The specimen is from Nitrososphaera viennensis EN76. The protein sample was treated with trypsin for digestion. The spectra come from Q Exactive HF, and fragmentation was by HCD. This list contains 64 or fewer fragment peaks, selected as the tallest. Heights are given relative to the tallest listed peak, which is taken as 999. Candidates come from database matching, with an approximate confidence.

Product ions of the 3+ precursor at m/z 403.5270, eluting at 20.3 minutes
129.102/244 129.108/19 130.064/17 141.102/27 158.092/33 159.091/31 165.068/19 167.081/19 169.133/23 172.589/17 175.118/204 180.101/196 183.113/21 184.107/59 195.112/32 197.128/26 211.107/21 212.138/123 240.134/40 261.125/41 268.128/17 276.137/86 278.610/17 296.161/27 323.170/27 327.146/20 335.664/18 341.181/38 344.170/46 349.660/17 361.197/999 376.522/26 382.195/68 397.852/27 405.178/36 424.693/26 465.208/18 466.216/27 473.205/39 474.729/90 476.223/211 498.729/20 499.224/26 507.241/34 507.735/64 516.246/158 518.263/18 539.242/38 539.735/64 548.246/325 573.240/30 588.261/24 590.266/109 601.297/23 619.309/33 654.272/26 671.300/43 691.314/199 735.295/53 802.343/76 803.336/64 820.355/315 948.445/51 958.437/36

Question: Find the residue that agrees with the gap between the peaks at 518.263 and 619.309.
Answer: The two peaks differ by 101.046; this matches threonine (T), residue mass 101.048.

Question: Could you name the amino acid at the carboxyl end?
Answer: Arginine (R)

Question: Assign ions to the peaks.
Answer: {"y2": 361.197, "y8 2+": 548.246, "y6": 820.355, "y3": 476.223, "y1": 175.118, "y5": 691.314, "y8-CH4SO 2+": 516.246, "y4": 590.266, "y7 2+": 474.729, "internal M(ox)K": 276.137, "y6-H2O": 802.343, "precursor-CH4SO 3+": 382.195, "y8-NH3 2+": 539.735, "y6-NH3": 803.336, "y7": 948.445, "y2-NH3": 344.170, "b2": 261.125, "y8-H2O 2+": 539.242, "internal M(ox)KE": 405.178, "y1-NH3": 158.092, "b5": 619.309, "b3 2+": 195.112, "immonium W": 159.091, "y4-NH3": 573.240, "y7-NH3 2+": 466.216, "precursor-NH3 3+": 397.852, "b7 2+": 424.693, "b2-CH4SO": 197.128, "b5-H2O": 601.297, "b4": 518.263, "y2-NH3 2+": 172.589}

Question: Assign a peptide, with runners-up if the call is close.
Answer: {"IM(ox)KETNDWR": "confident, 99%"}

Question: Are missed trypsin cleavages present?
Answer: Missed sites: 1, after K3.

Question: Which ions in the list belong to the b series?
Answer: b2, b3, b4, b5 and b7.

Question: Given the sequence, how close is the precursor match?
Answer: The theoretical m/z is 403.5291, which gives an error of -5.3 ppm.